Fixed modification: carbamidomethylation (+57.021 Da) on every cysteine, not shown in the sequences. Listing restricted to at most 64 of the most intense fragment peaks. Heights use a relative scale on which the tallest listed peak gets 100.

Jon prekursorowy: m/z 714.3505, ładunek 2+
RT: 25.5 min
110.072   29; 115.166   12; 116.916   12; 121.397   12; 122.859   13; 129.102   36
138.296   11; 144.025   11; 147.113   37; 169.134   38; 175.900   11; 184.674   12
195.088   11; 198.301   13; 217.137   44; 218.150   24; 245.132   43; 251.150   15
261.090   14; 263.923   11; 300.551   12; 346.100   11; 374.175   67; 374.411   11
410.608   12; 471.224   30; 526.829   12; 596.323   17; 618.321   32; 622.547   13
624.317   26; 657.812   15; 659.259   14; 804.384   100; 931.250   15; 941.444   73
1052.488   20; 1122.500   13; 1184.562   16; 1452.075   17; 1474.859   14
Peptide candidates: {"LMELHGEGGAGSAAK": "99%"}
Mods: none | Monoisotopic mass: 1426.6875 Da | Error: -0.7 ppm | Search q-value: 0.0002 | Source protein: Small ribosomal subunit protein eS1 (RPS3A, A0A8C4I3I6) | Protein positions: 228-242 | Organism: Dicentrarchus labrax | Observed mass: 1426.686 Da | Residues whose order the peaks leave open: G6-E7, G8-G11, S12-A13
Matched peaks:
110.072   29 (Imm-H); 115.166   12 (?); 116.916   12 (?); 121.397   12 (?); 122.859   13 (?); 129.102   36 (y1-H2O)
138.296   11 (?); 144.025   11 (?); 147.113   37 (y1); 169.134   38 (?); 175.900   11 (?); 184.674   12 (?)
195.088   11 (internal HG); 198.301   13 (?); 217.137   44 (a2); 218.150   24 (y2); 245.132   43 (b2); 251.150   15 (internal LH)
261.090   14 (internal ME); 263.923   11 (?); 300.551   12 (?); 346.100   11 (?); 374.175   67 (b3); 374.411   11 (?)
410.608   12 (?); 471.224   30 (y11 2+); 526.829   12 (?); 596.323   17 (a5); 618.321   32 (y8); 622.547   13 (?)
624.317   26 (b5); 657.812   15 (y14 2+); 659.259   14 (?); 804.384   100 (y10); 931.250   15 (?); 941.444   73 (y11)
1052.488   20 (b11); 1122.500   13 (?); 1184.562   16 (?); 1452.075   17 (?); 1474.859   14 (?)

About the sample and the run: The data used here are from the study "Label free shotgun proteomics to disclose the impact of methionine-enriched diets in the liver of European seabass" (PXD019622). The sample derives from Dicentrarchus labrax. Sample details: material: liver; time: 85 days of feeding. Protease for the digest: trypsin. Acquisition was done on Q Exactive.